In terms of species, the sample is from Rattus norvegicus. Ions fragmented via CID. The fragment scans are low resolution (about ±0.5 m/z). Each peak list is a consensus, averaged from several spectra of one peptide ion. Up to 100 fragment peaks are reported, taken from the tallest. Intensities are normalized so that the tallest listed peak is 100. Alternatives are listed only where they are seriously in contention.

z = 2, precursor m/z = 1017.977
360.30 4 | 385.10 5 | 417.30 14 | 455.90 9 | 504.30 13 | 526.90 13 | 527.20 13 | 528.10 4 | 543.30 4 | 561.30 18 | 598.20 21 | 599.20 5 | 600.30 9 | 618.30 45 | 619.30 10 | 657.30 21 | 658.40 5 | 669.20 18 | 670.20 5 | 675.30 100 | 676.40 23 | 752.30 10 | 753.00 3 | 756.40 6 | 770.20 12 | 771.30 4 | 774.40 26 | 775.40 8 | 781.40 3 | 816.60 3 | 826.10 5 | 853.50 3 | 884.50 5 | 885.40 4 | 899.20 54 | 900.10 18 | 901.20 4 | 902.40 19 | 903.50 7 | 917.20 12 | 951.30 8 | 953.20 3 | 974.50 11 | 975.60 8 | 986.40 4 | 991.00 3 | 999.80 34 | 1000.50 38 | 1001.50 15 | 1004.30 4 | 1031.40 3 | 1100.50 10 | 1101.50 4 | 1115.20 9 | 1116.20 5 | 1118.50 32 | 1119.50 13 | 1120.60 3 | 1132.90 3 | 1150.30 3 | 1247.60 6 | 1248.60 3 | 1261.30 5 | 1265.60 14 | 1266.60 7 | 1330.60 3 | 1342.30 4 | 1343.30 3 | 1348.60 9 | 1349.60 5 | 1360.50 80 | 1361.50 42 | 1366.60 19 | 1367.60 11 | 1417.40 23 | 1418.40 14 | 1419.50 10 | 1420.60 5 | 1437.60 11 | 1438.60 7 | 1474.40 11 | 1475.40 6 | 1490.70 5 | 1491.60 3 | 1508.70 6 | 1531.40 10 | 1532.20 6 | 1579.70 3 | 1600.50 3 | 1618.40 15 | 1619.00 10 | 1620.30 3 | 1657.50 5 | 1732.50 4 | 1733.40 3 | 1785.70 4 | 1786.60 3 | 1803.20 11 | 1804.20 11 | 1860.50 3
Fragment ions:
360.30,y4
417.30,y5 +G
504.30,y6 +S
561.30,y7 +G
618.30,y8 +G
675.30,y9 +G
774.40,y10 +V
902.40,y11 +Q
1031.40,y12 +E
1118.50,y13 +S
1265.60,y14 +F
1366.60,y15 +T
1437.60,y16 +A
1508.70,y17 +A
1579.70,y18 +A
826.10,y19^2 +A
385.10,b4
527.20,b6 +AA
598.20,b7 +A
669.20,b8 +A
770.20,b9 +T
917.20,b10 +F
1004.30,b11 +S
1360.50,b14 +EQV
1417.40,b15 +G
1474.40,b16 +G
543.30,y7-18
600.30,y8-18
657.30,y9-18
756.40,y10-18
884.50,y11-18
1100.50,y13-18
1247.60,y14-18
1348.60,y15-18
1490.70,y17-18
752.30,b9-18
899.20,b10-18
986.40,b11-18
1785.70,b21-18
528.10,b6 isotope
599.20,b7 isotope
619.30,y8 isotope
670.20,b8 isotope
676.40,y9 isotope
771.30,b9 isotope
775.40,y10 isotope
900.10,b10-18 isotope
903.50,y11 isotope
1119.50,y13 isotope
1266.60,y14 isotope
1361.50,b14 isotope
1367.60,y15 isotope
1418.40,b15 isotope
1438.60,y16 isotope
1475.40,b16 isotope
1786.60,b21-18 isotope
Rank 1: Q(pyro)TTAAAAATFSEQVGGGSGGAGR
Posterior probability: 0.99
PTMs: cyclisation to pyroglutamate on Q1
Molecular formula: C83H131N27O33
Calculated mass: 2033.9403 Da
Share of listed intensity explained: 73%
Source protein: Synapsin-1 (Syn1, P09951)
Location: 86-108
Taxon: Rattus norvegicus
Stretches of unproven order: Q1-A4, G20-R23